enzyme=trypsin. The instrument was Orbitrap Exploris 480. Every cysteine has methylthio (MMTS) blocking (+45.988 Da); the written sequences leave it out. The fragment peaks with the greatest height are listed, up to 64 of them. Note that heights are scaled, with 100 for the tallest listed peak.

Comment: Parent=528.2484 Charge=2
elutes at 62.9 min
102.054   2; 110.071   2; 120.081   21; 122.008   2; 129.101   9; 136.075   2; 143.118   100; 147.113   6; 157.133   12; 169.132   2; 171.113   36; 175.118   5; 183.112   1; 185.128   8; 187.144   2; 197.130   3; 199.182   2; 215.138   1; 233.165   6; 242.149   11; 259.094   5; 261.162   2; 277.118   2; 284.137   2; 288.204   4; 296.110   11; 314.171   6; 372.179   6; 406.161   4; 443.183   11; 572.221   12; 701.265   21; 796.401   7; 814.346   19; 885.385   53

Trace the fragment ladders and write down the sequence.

Precursor record: m/z 528.2484 | charge 2+ | neutral mass 1054.482 Da.

y ions, from the C-terminus, starting at water plus a proton (19.018):
y1 147.113: +128.095 = K
y2 296.110: +148.997 = C(+45.99)
y3 443.183: +147.073 = F
y4 572.221: +129.038 = E
y5 701.265: +129.044 = E
y6 814.346: +113.081 = L/I
y7 885.385: +71.039 = A
End of the y ladder to MH+: 170.10 = a gap that could be A + V, or G + L/I

b ions: N-terminus first, starting mass one proton (1.007):
b2 171.113: +170.106 = a gap that could be A + V, or G + L/I
b3 242.149: +71.036 = A

Partial sequence: [170.106 Da]ALEEFCK. Each L may be isoleucine.

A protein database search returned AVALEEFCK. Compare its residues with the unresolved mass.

AV accounts for the 170.106 gap (calc. 170.106).
Whole peptide: calculated 1054.483 Da, measured 1054.482.

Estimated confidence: 99%
Peak assignments:
102.05	imm E
120.08	imm F
129.10	y1-H2O
143.12	a2
147.11	y1
157.13	internal-AL-CO
171.11	b2
185.13	internal-AL
242.15	b3
259.09	internal-EE
277.12	internal-EF
296.11	y2
314.17	internal-ALE
372.18	internal-LEE
406.16	internal-EEF
443.18	y3
572.22	y4
701.27	y5
814.35	y6
885.39	y7